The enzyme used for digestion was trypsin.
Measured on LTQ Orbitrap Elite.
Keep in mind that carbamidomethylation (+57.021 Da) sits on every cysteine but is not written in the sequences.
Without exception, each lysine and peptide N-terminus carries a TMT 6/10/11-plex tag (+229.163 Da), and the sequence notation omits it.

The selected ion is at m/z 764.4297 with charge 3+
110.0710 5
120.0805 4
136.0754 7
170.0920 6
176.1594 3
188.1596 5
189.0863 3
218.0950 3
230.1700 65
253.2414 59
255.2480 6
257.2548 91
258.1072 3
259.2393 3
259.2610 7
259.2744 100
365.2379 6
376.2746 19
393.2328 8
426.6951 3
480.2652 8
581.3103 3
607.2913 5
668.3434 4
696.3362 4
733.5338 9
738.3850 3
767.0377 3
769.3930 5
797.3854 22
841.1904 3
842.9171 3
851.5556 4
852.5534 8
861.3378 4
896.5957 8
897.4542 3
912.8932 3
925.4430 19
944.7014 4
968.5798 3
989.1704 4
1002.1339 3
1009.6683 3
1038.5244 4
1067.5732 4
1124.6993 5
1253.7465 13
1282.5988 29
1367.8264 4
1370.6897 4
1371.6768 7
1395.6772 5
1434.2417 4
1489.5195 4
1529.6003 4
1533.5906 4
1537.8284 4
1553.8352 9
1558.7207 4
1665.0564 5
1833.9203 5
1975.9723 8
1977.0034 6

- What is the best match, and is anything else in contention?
  1. YSTSEQLEDLYKK [0.99]

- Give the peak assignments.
  136.0754 imm. Y
230.1700 tag ion
365.2379 a1
376.2746 y1
393.2328 b1
480.2652 b2
581.3103 b3
668.3434 b4
733.5338 y2
769.3930 a5
797.3854 b5
896.5957 y3
897.4542 a6
925.4430 b6
1009.6683 y4
1038.5244 b7
1124.6993 y5
1253.7465 y6
1282.5988 b9
1395.6772 b10

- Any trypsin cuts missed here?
  Count: 1. Location: after K12.